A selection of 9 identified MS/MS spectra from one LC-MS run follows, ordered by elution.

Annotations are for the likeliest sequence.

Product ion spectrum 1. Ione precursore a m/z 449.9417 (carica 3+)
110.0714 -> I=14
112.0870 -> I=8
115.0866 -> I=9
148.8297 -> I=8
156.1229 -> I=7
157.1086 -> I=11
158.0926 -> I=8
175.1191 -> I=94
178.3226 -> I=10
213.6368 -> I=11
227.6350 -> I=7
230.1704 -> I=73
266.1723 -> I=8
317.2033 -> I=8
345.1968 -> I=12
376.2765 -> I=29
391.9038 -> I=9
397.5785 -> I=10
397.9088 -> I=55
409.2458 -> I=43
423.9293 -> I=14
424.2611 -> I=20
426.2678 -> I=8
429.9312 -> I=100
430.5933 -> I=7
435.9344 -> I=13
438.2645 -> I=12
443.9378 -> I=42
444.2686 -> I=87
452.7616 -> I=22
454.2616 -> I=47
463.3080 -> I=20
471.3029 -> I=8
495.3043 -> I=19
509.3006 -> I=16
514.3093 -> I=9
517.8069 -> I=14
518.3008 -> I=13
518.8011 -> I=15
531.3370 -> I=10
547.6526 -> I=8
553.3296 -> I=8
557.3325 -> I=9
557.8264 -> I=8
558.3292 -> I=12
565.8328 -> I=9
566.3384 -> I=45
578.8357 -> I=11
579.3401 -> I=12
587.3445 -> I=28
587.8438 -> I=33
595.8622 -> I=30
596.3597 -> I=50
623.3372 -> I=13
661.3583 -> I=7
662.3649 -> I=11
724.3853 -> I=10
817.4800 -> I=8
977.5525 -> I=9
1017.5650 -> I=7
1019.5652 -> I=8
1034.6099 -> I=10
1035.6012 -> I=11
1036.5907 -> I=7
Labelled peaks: y1 = 175.12, y4 = 531.34, y4(2+) = 266.17, b1 = 345.20, b3 = 817.48, b3(2+) = 409.25, b4(2+) = 452.76, b5(2+) = 509.30, y1-H2O = 157.11, y1-NH3 = 158.09, y4-NH3 = 514.31, b6-NH3(2+) = 578.84, a1 = 317.20, precursor-H2O(3+) = 443.94, precursor-NH3(3+) = 444.27, imm(R-NH3) = 112.09, cleaved tag = 230.17, b6-NH3(2+) iso1 = 579.34
Plausible peptides:
* (+229.16)-DK(+229.16)DSIRR, probability 95%
Elemental formula: C51[13C]8H104N16[15N]2O17
From protein: NADH dehydrogenase [ubiquinone] 1 alpha subcomplex subunit 9, mitochondrial (NDUFA9, Q16795)
Location: 112-118
Species: Homo sapiens
Residues whose order the peaks leave open: K2-D3

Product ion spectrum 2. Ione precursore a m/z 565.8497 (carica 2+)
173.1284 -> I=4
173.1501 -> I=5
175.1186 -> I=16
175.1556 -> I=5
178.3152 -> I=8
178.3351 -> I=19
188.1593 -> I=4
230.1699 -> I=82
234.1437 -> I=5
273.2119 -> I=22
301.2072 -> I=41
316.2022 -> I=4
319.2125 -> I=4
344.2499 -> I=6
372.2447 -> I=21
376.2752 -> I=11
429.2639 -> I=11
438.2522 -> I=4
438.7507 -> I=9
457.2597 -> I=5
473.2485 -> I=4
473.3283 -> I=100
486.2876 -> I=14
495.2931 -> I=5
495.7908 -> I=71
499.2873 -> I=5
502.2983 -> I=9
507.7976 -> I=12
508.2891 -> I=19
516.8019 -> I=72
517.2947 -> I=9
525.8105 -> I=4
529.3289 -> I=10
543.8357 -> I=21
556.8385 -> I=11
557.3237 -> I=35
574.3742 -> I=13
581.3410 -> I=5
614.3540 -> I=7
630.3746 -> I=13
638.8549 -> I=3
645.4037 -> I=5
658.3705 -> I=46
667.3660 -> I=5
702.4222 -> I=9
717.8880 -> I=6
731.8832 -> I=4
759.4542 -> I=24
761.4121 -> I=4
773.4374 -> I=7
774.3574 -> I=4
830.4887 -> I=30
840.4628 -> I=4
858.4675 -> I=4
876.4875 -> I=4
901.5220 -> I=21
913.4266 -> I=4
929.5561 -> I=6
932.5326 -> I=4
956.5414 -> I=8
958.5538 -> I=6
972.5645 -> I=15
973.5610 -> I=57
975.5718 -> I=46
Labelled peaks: y1 = 376.28, y2 = 473.33, y3 = 574.37, y4 = 645.40, y6 = 759.45, y7 = 830.49, b1 = 301.21, b2 = 372.24, b3 = 429.26, b4 = 486.29, b5 = 557.32, b6 = 658.37, a1 = 273.21, a2 = 344.25, a5 = 529.33, a6 = 630.37, precursor-H2O(2+) = 556.84, cleaved tag = 230.17
Plausible peptides:
* (+229.16)-AAGGATPK(+229.16), probability 99%
Elemental formula: C44[13C]8H89N11[15N]2O14
From protein: Histone H1.2 (H1-2, P16403)
Location: 141-148
Species: Homo sapiens
Residues whose order the peaks leave open: none

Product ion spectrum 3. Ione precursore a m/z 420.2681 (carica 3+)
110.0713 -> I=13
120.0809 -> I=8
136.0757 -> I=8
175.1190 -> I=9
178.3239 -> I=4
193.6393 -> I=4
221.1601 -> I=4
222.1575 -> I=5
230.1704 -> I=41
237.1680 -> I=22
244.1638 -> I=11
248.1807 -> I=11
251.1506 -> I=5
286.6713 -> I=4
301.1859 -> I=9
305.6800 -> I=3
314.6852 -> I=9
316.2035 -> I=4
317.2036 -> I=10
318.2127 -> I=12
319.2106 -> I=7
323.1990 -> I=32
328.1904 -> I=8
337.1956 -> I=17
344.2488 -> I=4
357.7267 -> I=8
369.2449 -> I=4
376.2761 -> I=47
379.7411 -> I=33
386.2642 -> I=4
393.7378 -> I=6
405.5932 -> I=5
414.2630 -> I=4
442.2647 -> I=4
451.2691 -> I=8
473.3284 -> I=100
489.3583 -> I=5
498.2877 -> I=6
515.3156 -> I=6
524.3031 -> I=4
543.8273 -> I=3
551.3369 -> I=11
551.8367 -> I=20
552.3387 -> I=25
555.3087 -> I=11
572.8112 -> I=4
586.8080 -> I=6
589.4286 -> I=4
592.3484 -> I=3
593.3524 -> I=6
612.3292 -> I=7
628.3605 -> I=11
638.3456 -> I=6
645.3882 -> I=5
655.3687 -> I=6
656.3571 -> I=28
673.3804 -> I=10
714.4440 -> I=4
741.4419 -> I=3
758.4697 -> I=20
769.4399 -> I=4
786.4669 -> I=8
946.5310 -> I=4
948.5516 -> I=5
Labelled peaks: y1 = 376.28, y2 = 473.33, y2(2+) = 237.17, b1(2+) = 193.64, b2 = 515.32, b3(2+) = 286.67, b4 = 673.38, b4(2+) = 337.20, b5 = 786.47, b5(2+) = 393.74, b6(2+) = 442.26, b2-NH3 = 498.29, b3-NH3 = 555.31, b4-H2O = 655.37, b4-NH3 = 656.36, b4-H2O(2+) = 328.19, b5-NH3 = 769.44, a4 = 645.39, a5 = 758.47, precursor-H2O(3+) = 414.26, cleaved tag = 230.17
Plausible peptides:
* (+229.16)-REGTIPK(+229.16), probability 99%
Elemental formula: C50[13C]8H101N13[15N]2O15
From protein: Cation-independent mannose-6-phosphate receptor (IGF2R, P11717)
Location: 293-299
Species: Homo sapiens
Residues whose order the peaks leave open: none

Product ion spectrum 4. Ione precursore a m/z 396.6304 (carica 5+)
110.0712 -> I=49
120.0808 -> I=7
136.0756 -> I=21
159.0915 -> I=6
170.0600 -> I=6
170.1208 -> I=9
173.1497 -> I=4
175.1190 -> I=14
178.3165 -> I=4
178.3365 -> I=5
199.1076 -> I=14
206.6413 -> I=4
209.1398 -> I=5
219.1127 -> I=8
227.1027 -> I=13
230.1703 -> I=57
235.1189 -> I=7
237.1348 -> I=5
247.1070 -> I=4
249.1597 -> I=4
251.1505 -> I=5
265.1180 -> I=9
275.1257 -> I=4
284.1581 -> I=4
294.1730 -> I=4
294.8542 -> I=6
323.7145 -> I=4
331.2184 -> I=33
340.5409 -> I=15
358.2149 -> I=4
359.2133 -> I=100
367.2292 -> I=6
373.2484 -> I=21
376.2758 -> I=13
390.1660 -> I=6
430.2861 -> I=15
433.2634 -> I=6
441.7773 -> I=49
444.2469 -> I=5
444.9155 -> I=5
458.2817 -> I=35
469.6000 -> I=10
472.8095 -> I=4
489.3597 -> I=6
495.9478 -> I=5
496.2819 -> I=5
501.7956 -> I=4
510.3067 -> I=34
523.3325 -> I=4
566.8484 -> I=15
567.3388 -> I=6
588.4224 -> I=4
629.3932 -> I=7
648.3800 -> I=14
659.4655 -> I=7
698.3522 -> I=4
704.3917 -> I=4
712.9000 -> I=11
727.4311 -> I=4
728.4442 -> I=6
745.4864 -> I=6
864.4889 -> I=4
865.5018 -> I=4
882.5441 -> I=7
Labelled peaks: y1 = 175.12, y3(2+) = 323.71, y4 = 745.49, y4(2+) = 373.25, y5 = 882.54, y5(2+) = 441.78, y5(3+) = 294.85, y6(2+) = 510.31, y6(3+) = 340.54, y7(2+) = 566.85, y8(2+) = 648.38, y9(2+) = 712.90, b1 = 359.21, b2 = 458.28, y3-NH3 = 629.39, y5-NH3(2+) = 433.26, y6-NH3(2+) = 501.80, y9-NH3(2+) = 704.39, a1 = 331.22, a2 = 430.29, int(PE-CO) = 199.11, int(HV-CO) = 209.14, int(PE) = 227.10, int(HV) = 237.13, int(LH) = 251.15, int(HH) = 275.13, int(PEY) = 390.17, imm(H) = 110.07, imm(Y) = 136.08, cleaved tag = 230.17
Plausible peptides:
* (+229.16)-EVPEYLHHVNK(+229.16)R, probability 99%
Elemental formula: C84[13C]8H145N23[15N]2O23
From protein: Cullin-4B (CUL4B, Q13620)
Location: 409-420
Species: Homo sapiens
Residues whose order the peaks leave open: N10-K11

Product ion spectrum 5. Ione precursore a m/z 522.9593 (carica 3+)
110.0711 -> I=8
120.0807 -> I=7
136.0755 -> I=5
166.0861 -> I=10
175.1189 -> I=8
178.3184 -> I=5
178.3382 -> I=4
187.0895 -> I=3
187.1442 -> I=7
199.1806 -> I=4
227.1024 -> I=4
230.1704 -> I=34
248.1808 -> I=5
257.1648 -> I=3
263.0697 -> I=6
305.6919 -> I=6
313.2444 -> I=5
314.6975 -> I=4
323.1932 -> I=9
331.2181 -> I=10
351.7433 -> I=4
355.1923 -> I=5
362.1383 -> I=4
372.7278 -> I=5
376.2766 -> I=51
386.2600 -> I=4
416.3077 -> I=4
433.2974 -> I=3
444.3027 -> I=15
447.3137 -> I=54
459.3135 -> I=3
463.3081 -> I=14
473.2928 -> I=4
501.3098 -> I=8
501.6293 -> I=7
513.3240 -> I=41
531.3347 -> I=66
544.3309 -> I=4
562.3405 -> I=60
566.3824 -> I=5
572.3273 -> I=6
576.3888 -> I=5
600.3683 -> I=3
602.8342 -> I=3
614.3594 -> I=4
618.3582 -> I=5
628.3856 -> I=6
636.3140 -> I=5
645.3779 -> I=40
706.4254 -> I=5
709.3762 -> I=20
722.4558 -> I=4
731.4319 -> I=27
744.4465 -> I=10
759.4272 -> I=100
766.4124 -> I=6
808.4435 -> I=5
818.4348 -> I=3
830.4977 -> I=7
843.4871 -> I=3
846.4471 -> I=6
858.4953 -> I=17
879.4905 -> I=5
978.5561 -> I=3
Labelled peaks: y1 = 376.28, y2 = 447.31, y3 = 562.34, y4 = 709.38, y4(2+) = 355.19, y5 = 808.44, b1 = 331.22, b2 = 444.30, b3 = 531.33, b4 = 628.39, b5 = 759.43, b6 = 858.50, y3-H2O = 544.33, y4-CH4SO = 645.38, y4-CH4SO(2+) = 323.19, y5-CH4SO = 744.45, b3-H2O = 513.32, a2 = 416.31, a5 = 731.43, a6 = 830.50, precursor-CH4SO(3+) = 501.63, int(M(+15.99)D) = 263.07, int(VM(+15.99)D) = 362.14, cleaved tag = 230.17
Plausible peptides:
* (+229.16)-TISPMVM(+15.99)DAK(+229.16), probability 99%
Elemental formula: C62[13C]8H121N13[15N]2O20S2
From protein: Vinculin (VCL, P18206)
Location: 793-802
Species: Homo sapiens
Residues whose order the peaks leave open: none

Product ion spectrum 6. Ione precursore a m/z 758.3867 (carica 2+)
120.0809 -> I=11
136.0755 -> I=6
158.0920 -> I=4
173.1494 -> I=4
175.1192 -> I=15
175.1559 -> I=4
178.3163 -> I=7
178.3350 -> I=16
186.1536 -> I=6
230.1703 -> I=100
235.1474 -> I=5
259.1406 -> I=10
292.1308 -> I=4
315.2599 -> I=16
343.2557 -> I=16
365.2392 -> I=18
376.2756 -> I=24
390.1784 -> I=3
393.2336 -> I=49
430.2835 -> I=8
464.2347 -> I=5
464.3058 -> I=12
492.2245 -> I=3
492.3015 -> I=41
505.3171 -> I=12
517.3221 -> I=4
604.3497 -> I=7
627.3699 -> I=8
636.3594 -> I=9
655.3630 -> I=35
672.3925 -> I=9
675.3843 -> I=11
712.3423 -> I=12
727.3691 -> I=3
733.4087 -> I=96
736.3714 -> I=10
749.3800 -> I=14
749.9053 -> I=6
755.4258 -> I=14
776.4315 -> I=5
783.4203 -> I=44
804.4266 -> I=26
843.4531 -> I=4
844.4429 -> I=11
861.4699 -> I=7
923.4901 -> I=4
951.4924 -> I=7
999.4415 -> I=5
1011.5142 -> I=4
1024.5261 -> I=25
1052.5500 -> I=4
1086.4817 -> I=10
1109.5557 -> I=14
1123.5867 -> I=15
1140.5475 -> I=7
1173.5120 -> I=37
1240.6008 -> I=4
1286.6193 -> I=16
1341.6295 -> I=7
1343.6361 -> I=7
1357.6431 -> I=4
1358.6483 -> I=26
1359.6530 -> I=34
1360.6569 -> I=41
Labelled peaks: y1 = 175.12, y4 = 464.23, y6 = 712.34, y9 = 999.44, y10 = 1086.48, y11 = 1173.51, b1 = 343.26, b2 = 430.28, b3 = 517.32, b4 = 604.35, b5 = 675.38, b6 = 804.43, b7 = 951.49, b8 = 1052.55, b9 = 1109.56, b10 = 1240.60, b11 = 1341.63, y1-NH3 = 158.09, y2-NH3 = 259.14, y3-NH3 = 390.18, a1 = 315.26, a6 = 776.43, precursor-H2O(2+) = 749.38, imm(F) = 120.08, cleaved tag = 230.17
Plausible peptides:
* (+229.16)-LSSSAEFTGMTR, probability 99%
Elemental formula: C61[13C]4H107N16[15N]O22S
From protein: Leucine--tRNA ligase, mitochondrial (LARS2, Q15031)
Location: 408-419
Species: Homo sapiens
Residues whose order the peaks leave open: none
Looks chimeric with: (+229.16)-YVYQPMEK(+229.16), 2+, precursor 758.42. Ions: y1 = 376.28, b2 = 492.30, y2 = 505.32, y3 = 636.36, b3 = 655.36, y4 = 733.41, b4 = 783.42, y5 = 861.47, b6 = 1011.51, y6 = 1024.53, b7 = 1140.55

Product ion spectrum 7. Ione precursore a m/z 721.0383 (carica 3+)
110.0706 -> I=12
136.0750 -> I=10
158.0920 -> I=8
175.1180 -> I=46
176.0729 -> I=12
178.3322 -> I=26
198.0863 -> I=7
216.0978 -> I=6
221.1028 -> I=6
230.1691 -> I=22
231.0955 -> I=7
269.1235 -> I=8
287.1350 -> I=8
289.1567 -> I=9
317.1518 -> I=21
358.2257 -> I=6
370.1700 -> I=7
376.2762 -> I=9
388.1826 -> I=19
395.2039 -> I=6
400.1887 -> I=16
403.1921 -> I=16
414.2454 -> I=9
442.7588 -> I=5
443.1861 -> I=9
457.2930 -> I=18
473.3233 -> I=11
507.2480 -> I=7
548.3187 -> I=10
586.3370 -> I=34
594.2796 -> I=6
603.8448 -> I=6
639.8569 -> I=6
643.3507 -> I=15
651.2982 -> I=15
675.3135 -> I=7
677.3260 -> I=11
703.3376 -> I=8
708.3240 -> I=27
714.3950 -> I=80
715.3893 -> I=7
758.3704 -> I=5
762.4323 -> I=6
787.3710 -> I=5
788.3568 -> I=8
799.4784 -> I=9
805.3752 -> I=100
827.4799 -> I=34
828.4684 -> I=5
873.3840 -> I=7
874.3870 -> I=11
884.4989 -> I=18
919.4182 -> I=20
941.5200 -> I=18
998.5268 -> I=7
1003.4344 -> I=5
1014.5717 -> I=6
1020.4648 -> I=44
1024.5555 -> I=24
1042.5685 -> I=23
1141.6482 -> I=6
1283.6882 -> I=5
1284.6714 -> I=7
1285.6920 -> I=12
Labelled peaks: y1 = 175.12, y5 = 507.25, y6 = 594.28, y7 = 651.30, y8 = 708.32, y9 = 805.38, y9(2+) = 403.19, y10 = 919.42, y11 = 1020.46, b2 = 457.29, b3 = 586.34, b4 = 714.40, b5 = 827.48, b6 = 884.50, b7 = 941.52, b8 = 1042.57, y1-NH3 = 158.09, y7-H2O(2+) = 317.15, y9-H2O = 787.37, y9-NH3 = 788.36, y11-NH3 = 1003.43, b8-H2O = 1024.56, a5 = 799.48, a8 = 1014.57, int(TN-H2O) = 198.09, int(TN) = 216.10, int(NPG) = 269.12, int(TNPG) = 370.17, cleaved tag = 230.17
Plausible peptides:
* (+229.16)-NLEQLGGTVTNPGGSGTSSR, probability 99%
Elemental formula: C85[13C]4H150N27[15N]O34
From protein: Syntaxin-binding protein 2 (STXBP2, Q15833)
Location: 440-459
Species: Homo sapiens
Residues whose order the peaks leave open: N1-L2, G16-S19

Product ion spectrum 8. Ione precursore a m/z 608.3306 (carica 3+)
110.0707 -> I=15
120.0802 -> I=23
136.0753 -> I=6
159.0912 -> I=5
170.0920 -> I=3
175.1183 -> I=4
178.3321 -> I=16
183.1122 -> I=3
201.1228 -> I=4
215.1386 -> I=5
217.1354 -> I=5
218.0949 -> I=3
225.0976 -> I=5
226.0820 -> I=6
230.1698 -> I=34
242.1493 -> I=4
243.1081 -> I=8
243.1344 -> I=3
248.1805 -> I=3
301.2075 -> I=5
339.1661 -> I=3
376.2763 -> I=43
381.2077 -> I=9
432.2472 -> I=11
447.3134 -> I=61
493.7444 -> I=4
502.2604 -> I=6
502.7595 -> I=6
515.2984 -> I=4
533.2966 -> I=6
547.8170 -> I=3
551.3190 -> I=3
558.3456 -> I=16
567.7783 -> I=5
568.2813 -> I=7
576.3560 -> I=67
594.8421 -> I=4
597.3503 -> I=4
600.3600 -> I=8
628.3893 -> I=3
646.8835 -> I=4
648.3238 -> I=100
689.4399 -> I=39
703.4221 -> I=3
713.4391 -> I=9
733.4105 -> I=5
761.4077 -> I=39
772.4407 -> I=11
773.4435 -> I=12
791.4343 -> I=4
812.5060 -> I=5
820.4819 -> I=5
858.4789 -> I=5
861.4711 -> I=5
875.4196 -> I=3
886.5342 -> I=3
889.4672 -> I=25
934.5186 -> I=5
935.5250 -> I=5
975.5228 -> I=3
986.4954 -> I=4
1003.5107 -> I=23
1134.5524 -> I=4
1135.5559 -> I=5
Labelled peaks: y1 = 376.28, y2 = 447.31, y3 = 576.36, y4 = 689.44, y5 = 820.48, y6 = 934.52, b1 = 301.21, b2 = 432.25, b3 = 533.30, b4 = 648.32, b5 = 761.41, b6 = 889.47, b7 = 1003.51, b8 = 1134.55, y3-H2O = 558.35, a5 = 733.41, a6 = 861.47, int(LE-CO) = 215.14, int(LQ) = 242.15, int(QN) = 243.11, int(LE) = 243.13, cleaved tag = 230.17, y6 iso1 = 935.53, b8 iso1 = 1135.56
Plausible peptides:
* (+229.16)-AMTDLQNMLEAK(+229.16), probability 99%
Elemental formula: C72[13C]8H137N17[15N]2O24S2
From protein: Golgin subfamily A member 3 (GOLGA3, Q08378)
Location: 483-494
Species: Homo sapiens
Residues whose order the peaks leave open: none

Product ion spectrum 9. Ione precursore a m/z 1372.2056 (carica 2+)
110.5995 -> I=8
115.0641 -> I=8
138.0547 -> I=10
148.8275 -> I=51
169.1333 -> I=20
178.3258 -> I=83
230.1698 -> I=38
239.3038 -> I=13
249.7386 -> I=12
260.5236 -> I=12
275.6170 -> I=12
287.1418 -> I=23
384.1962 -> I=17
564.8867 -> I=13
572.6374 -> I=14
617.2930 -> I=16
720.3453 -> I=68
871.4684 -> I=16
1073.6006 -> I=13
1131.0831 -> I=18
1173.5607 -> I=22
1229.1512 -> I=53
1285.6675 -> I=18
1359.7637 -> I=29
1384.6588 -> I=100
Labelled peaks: y6 = 720.35, y10 = 1173.56, y12 = 1384.66, y13(2+) = 871.47, y17(2+) = 1131.08, y19(2+) = 1229.15, y20(2+) = 1285.67, b2 = 287.14, b3 = 384.20, b9 = 1359.76, int(PVYQE) = 617.29, cleaved tag = 230.17
Plausible peptides:
* (+42.01)-MLPVYQEVK(+229.16)PNPLQDANLC(+57.02)SR, probability 90%
Elemental formula: C117[13C]4H196N31[15N]O36S2
From protein: ATP-binding cassette sub-family C member 4 (ABCC4, O15439)
Location: 1-21
Species: Homo sapiens
Residues whose order the peaks leave open: Y5-V8, P10-N11, P12-D15, A16-R21

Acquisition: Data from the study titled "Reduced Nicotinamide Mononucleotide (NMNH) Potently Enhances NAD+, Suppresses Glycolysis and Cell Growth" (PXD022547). This one is from Homo sapiens. Sample conditions: material: cultured cells. Protein digestion was performed with trypsin. Instrument: Orbitrap Fusion Lumos, HCD.